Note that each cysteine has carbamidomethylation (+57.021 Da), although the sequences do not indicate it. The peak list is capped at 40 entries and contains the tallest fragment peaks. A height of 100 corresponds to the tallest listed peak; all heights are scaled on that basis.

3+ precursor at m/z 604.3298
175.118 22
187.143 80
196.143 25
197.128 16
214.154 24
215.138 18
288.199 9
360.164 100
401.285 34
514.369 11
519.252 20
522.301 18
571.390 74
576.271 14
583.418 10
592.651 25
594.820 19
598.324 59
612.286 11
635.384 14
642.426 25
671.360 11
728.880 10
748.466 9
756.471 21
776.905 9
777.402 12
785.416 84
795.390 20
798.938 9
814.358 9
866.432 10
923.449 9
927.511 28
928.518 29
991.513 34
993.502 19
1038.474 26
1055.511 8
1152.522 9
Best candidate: QILDRGEAGDNAGILLR (very high, 99%)
Elemental formula: C76H131N25O26; Calculated monoisotopic mass: 1809.9697 Da; Error: -1.2 ppm; Explained intensity: 56%; Observed mass: 1809.968 Da; Residues the ladder does not order: Q1-I2, R5-A8, G9-D10
What each peak is: 175.12 y1, 288.20 y2, 401.29 y3, 514.37 y4, 571.39 y5, 642.43 y6, 756.47 y7, 928.52 y9, 671.36 y13²⁺, 728.88 y14²⁺, 785.42 y15²⁺, 1055.51 b10, 776.91 y15-NH3²⁺, 795.39 b7-NH3, 866.43 b8-NH3, 923.45 b9-NH3, 1038.47 b10-NH3, 519.25 b10-H2O²⁺, 1152.52 b11-NH3, 576.27 b11-H2O²⁺, 612.29 b12-NH3²⁺, 214.15 a2, 598.32 precursor-H2O³⁺, 777.40 y15-NH3²⁺ 13C

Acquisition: Conditions of this sample: organism: bacterioplankton community (unclassified bacteria); material: seawater, 0.2-3 µm filter fraction (free-living bacteria); setting: coastal North Sea, 1 m depth, spring phytoplankton bloom; time: sampling day 7; time of day: 9 pm (late); fraction: gel slice 20. Peptides were produced with trypsin as the protease. Acquired on Q Exactive with HCD.